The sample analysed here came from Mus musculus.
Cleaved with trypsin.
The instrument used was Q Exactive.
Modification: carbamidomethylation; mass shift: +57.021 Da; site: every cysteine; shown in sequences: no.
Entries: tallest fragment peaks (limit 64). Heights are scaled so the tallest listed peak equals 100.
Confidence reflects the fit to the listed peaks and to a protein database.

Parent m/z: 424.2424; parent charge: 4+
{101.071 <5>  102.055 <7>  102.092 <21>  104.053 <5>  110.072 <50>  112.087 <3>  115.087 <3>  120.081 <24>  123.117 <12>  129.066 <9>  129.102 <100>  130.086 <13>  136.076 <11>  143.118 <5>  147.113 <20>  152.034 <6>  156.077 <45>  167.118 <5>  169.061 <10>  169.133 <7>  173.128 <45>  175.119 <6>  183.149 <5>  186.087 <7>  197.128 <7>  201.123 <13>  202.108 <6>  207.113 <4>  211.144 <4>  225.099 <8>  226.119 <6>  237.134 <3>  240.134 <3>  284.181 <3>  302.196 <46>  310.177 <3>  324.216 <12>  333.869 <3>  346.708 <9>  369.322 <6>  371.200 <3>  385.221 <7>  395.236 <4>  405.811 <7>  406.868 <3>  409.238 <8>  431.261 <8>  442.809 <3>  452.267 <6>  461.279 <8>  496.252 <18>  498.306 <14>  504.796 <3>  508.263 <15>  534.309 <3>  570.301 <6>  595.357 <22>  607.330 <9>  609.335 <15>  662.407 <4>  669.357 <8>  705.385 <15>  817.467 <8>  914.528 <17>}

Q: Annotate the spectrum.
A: 156.077 -> y1, 371.200 -> y3, 508.263 -> y4, 607.330 -> y5, 817.467 -> y7, 409.238 -> y7^2, 914.528 -> y8, 186.087 -> b2, 570.301 -> b5, 169.061 -> b2-NH3, 385.221 -> internal DIR, 498.306 -> internal DIRI, 101.071 -> imm(Q), 110.072 -> imm(H), 112.087 -> imm(R-NH3)

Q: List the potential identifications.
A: GQDIRIPPPLVHSKH
Match confidence: confident, 99%

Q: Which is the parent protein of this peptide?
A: Creatine kinase U-type, mitochondrial (Ckmt1, P30275), residues 404 to 418.

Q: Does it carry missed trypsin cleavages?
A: No cut occurred after R5 and K14, so the count is 2.

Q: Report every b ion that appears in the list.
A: b2 and b5.